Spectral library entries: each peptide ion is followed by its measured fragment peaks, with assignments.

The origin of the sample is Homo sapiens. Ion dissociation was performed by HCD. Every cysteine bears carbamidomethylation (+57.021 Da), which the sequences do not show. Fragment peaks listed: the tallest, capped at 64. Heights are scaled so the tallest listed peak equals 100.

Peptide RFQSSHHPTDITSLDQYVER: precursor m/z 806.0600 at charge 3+
x:101.071; intensity:5; annotation:imm(Q)
x:110.071; intensity:100; annotation:imm(H)
x:120.081; intensity:13; annotation:imm(F)
x:127.086; intensity:6
x:129.102; intensity:9
x:131.070; intensity:4
x:136.075; intensity:4; annotation:imm(Y)
x:143.081; intensity:9
x:149.081; intensity:4
x:155.081; intensity:5
x:171.076; intensity:15
x:171.112; intensity:6; annotation:internal PT-CO
x:175.119; intensity:14; annotation:y1
x:199.107; intensity:7; annotation:internal PT
x:226.118; intensity:4
x:235.118; intensity:10; annotation:internal HP
x:242.113; intensity:4
x:268.129; intensity:6
x:296.122; intensity:5; annotation:internal PTD-H2O
x:314.134; intensity:22; annotation:internal PTD
x:372.183; intensity:6; annotation:b6 2+
x:399.224; intensity:7
x:426.714; intensity:22
x:440.712; intensity:25; annotation:b7 2+
x:530.754; intensity:4; annotation:b9-H2O 2+
x:539.763; intensity:4; annotation:b9 2+
x:566.289; intensity:3; annotation:y4
x:588.271; intensity:6; annotation:b10-H2O 2+
x:597.276; intensity:24; annotation:b10 2+
x:606.299; intensity:6; annotation:b5
x:639.814; intensity:4
x:653.820; intensity:6; annotation:b11 2+
x:654.314; intensity:4
x:694.352; intensity:21; annotation:y5
x:695.346; intensity:13
x:695.835; intensity:5
x:715.360; intensity:15; annotation:a6
x:725.345; intensity:4; annotation:b6-H2O
x:726.329; intensity:5; annotation:b6-NH3
x:739.348; intensity:3; annotation:b13-NH3 2+
x:743.357; intensity:77; annotation:b6
x:768.879; intensity:7; annotation:y13 2+
x:800.064; intensity:6
x:800.388; intensity:16; annotation:parent-NH3 3+
x:807.898; intensity:9
x:809.378; intensity:12; annotation:y6
x:828.403; intensity:5; annotation:y14-H2O 2+
x:836.411; intensity:4
x:837.412; intensity:6; annotation:y14 2+
x:852.420; intensity:15; annotation:a7
x:861.908; intensity:5; annotation:b15 2+
x:863.395; intensity:4; annotation:b7-NH3
x:880.416; intensity:56; annotation:b7
x:922.457; intensity:9; annotation:y7
x:944.534; intensity:6
x:1009.492; intensity:18; annotation:y8
x:1110.540; intensity:25; annotation:y9
x:1223.626; intensity:14; annotation:y10
x:1225.619; intensity:4
x:1338.653; intensity:8; annotation:y11
x:1439.700; intensity:8; annotation:y12
x:1519.721; intensity:4; annotation:y13-NH3
x:1536.750; intensity:27; annotation:y13
x:1539.744; intensity:4
Confidence: 99%

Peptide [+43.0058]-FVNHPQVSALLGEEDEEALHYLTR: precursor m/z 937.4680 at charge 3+
x:101.624; intensity:17
x:110.071; intensity:91; annotation:imm(H)
x:121.146; intensity:18
x:126.107; intensity:14
x:127.418; intensity:16
x:129.103; intensity:22
x:135.549; intensity:16
x:161.913; intensity:20
x:166.782; intensity:27
x:175.119; intensity:29; annotation:y1
x:177.571; intensity:17
x:187.015; intensity:18
x:187.322; intensity:18
x:215.739; intensity:17
x:231.063; intensity:17
x:233.668; intensity:17
x:246.472; intensity:16
x:250.352; intensity:14
x:250.358; intensity:14
x:255.361; intensity:15
x:269.258; intensity:17
x:276.166; intensity:22; annotation:y2
x:316.419; intensity:15
x:338.132; intensity:22
x:374.119; intensity:33; annotation:internal EED
x:389.249; intensity:37; annotation:y3
x:418.526; intensity:18
x:429.193; intensity:21
x:448.129; intensity:17
x:448.819; intensity:17
x:453.117; intensity:16
x:473.248; intensity:18
x:535.738; intensity:21
x:541.250; intensity:24; annotation:b4
x:542.317; intensity:19
x:552.314; intensity:67; annotation:y4
x:668.716; intensity:17
x:689.373; intensity:100; annotation:y5
x:705.664; intensity:19
x:735.786; intensity:18
x:766.359; intensity:24; annotation:b6
x:780.994; intensity:23
x:802.457; intensity:43; annotation:y6
x:823.844; intensity:19
x:873.500; intensity:49; annotation:y7
x:928.411; intensity:20
x:934.455; intensity:35; annotation:b8-H2O
x:1002.530; intensity:47; annotation:y8
x:1005.691; intensity:18
x:1023.493; intensity:54; annotation:b9
x:1136.585; intensity:83; annotation:b10
x:1243.086; intensity:16
x:1246.233; intensity:15
x:1249.670; intensity:33; annotation:b11
x:1357.487; intensity:19
x:1358.636; intensity:19; annotation:y11-NH3
x:1375.686; intensity:23
x:1477.333; intensity:17
x:1504.773; intensity:22
Confidence: 99%

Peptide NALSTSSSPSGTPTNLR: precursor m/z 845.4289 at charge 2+
x:118.480; intensity:1
x:129.883; intensity:1
x:136.499; intensity:1
x:158.093; intensity:11; annotation:a2
x:171.076; intensity:2
x:175.120; intensity:3; annotation:y1
x:186.088; intensity:24; annotation:b2
x:201.124; intensity:2; annotation:internal LS
x:221.545; intensity:2
x:240.136; intensity:2
x:271.177; intensity:3; annotation:a3
x:273.120; intensity:3
x:282.146; intensity:4; annotation:b3-NH3
x:288.205; intensity:2; annotation:y2
x:294.953; intensity:3
x:299.173; intensity:38; annotation:b3
x:341.185; intensity:3
x:355.200; intensity:2
x:368.196; intensity:4; annotation:b4-H2O
x:386.204; intensity:12; annotation:b4
x:404.219; intensity:2
x:405.333; intensity:3
x:440.213; intensity:2
x:471.756; intensity:4; annotation:y9 2+
x:474.259; intensity:4
x:538.268; intensity:3
x:539.246; intensity:4
x:556.270; intensity:3; annotation:b6-H2O
x:594.625; intensity:2
x:600.352; intensity:33; annotation:y5
x:674.368; intensity:3
x:701.402; intensity:4; annotation:y6
x:712.320; intensity:3
x:730.341; intensity:3; annotation:b8-H2O
x:752.887; intensity:2; annotation:y15 2+
x:758.423; intensity:7; annotation:y7
x:812.394; intensity:3
x:924.493; intensity:4; annotation:y9-H2O
x:925.474; intensity:8; annotation:y9-NH3
x:942.505; intensity:100; annotation:y9
x:1029.540; intensity:28; annotation:y10
x:1116.571; intensity:34; annotation:y11
x:1203.605; intensity:24; annotation:y12
x:1304.651; intensity:26; annotation:y13
x:1305.638; intensity:7
x:1391.689; intensity:41; annotation:y14
x:1570.112; intensity:3
x:1577.099; intensity:3
x:1727.162; intensity:3
Confidence: 99%